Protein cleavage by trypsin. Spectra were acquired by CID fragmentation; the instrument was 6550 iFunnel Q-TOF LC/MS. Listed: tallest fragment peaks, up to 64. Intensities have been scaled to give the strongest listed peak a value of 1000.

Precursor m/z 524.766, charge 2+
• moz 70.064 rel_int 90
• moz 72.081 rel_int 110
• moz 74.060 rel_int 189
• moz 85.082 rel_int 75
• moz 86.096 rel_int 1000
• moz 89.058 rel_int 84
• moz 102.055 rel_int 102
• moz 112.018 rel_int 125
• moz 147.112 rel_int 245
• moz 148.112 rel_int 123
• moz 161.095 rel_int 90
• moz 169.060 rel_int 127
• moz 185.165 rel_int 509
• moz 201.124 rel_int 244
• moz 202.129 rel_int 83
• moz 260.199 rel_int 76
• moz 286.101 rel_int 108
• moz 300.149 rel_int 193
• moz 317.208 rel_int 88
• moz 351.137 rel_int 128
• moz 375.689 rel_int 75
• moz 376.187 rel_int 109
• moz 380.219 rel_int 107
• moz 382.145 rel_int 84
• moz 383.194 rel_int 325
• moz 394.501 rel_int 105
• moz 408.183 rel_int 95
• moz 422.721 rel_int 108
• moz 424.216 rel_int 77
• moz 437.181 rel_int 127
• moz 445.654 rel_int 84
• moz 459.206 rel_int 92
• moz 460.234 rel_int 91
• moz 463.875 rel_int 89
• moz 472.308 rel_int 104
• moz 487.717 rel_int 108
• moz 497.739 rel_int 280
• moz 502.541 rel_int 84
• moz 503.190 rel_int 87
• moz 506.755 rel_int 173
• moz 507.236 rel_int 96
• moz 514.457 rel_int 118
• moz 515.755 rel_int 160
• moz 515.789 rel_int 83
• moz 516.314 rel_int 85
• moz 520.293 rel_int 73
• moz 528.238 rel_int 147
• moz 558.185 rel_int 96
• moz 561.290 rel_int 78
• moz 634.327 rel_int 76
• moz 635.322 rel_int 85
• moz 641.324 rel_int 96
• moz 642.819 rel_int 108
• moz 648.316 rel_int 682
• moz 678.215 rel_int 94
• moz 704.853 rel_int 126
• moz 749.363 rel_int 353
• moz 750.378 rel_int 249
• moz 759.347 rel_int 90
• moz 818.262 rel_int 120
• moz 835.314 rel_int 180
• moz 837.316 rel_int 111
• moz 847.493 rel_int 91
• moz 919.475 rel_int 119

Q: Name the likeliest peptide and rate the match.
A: EGLTSDEGIK
ID confidence: 90%
Close rivals: none in contention

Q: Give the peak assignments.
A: 74.060 [immonium T]; 86.096 [immonium L/I]; 102.055 [a1]; 147.112 [y1]; 169.060 [b2-H2O]; 260.199 [y2]; 300.149 [b3]; 383.194 [b4-H2O]; 422.721 [y8-H2O++]; 460.234 [y9++]; 515.755 [prec-H2O++]; 561.290 [y5]; 648.316 [y6]; 749.363 [y7]; 919.475 [y9]